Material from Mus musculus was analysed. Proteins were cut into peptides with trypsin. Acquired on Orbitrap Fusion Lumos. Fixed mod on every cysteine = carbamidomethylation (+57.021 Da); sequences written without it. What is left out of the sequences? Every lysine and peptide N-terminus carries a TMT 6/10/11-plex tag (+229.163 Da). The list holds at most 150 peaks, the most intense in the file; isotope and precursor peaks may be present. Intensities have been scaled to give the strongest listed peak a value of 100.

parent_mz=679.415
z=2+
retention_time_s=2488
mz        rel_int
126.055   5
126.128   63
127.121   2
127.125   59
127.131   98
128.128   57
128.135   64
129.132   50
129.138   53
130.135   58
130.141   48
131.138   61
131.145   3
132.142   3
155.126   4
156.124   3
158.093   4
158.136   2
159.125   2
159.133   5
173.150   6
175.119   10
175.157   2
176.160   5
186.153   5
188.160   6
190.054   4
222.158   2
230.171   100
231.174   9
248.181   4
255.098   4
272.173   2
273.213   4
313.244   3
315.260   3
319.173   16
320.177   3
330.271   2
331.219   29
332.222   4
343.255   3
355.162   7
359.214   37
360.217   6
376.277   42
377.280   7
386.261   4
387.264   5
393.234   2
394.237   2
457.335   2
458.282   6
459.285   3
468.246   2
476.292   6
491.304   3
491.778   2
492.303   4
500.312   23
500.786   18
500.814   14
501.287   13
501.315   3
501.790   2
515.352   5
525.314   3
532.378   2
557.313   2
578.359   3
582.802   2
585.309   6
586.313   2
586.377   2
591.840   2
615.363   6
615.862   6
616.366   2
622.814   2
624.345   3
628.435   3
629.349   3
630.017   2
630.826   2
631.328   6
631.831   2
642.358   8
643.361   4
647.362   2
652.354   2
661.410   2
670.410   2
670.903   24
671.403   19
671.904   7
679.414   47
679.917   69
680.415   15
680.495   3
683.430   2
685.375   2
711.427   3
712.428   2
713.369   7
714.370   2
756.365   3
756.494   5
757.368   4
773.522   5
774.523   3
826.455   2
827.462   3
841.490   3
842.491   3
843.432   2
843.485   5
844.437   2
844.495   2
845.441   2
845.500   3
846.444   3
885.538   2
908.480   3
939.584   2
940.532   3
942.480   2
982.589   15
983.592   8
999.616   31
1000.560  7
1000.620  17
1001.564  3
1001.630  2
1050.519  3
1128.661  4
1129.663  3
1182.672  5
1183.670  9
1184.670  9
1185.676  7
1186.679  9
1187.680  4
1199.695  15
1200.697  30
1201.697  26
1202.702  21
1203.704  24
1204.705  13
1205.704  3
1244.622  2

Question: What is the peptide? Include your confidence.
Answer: EPEQLRK
Estimated confidence: probable, 90%
Alternative assignments: none found

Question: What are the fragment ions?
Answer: 126.128 reporter, 127.121 reporter, 127.125 reporter, 127.131 reporter, 128.128 reporter, 128.135 reporter, 129.132 reporter, 129.138 reporter, 130.135 reporter, 130.141 reporter, 131.138 reporter, 131.145 reporter, 132.142 reporter iso1, 230.171 intact tag, 231.174 intact tag iso1, 331.219 a1, 332.222 a1 iso1, 355.162 PEQ internal, 359.214 b1, 360.217 b1 iso1, 376.277 y1, 377.280 y1 iso1, 387.264 y4^2, 468.246 PEQL internal, 491.304 y6-H2O^2, 491.778 b6^2, 500.312 y6^2, 500.814 y6^2 iso1, 501.315 y6^2 iso2, 515.352 y2-NH3, 532.378 y2, 557.313 a3, 585.309 b3, 586.313 b3 iso1, 624.345 PEQLR internal, 628.435 y3-NH3, 670.410 prec-H2O^2, 670.903 prec-NH3^2, 671.403 prec-NH3^2 iso1, 671.904 prec-NH3^2 iso2, 679.414 prec^2, 679.917 prec^2 iso1, 680.415 prec^2 iso2, 685.375 a4, 713.369 b4, 714.370 b4 iso1, 756.494 y4-NH3, 773.522 y4, 774.523 y4 iso1, 826.455 b5, 885.538 y5-NH3, 982.589 y6-NH3, 983.592 y6-NH3 iso1, 999.616 y6, 1000.620 y6 iso1, 1001.630 y6 iso2

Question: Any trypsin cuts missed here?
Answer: Total missed: 1 (after R6).